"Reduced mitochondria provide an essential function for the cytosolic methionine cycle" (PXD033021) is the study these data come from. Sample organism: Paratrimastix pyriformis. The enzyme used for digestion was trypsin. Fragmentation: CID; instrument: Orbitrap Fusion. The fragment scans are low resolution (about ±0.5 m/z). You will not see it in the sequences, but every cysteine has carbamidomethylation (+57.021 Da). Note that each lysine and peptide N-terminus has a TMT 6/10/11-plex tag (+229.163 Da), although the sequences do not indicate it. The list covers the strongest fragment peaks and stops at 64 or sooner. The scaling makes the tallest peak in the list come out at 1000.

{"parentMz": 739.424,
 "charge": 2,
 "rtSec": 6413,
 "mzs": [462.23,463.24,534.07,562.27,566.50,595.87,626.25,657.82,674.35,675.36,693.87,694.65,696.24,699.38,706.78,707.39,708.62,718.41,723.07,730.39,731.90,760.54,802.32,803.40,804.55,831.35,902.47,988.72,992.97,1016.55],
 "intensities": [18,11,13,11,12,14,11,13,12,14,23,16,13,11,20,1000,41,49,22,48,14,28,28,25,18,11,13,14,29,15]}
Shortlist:
1. AAGM(ox)AIPVFSIR | 0.90
Modified residues: oxidation on M4
Molecular formula: C64[13C]4H113N16[15N]O17S
Share of listed intensity explained: 8%
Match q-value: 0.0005
Protein: 4-alpha-glucanotransferase (PAPYR_1866, A0ABQ8UTR8)
Protein's organism: Paratrimastix pyriformis
Observed mass: 1476.833 Da
Peak identities: 718.41 (y6), 730.39 (precursor-H2O²⁺), 760.54 (b6)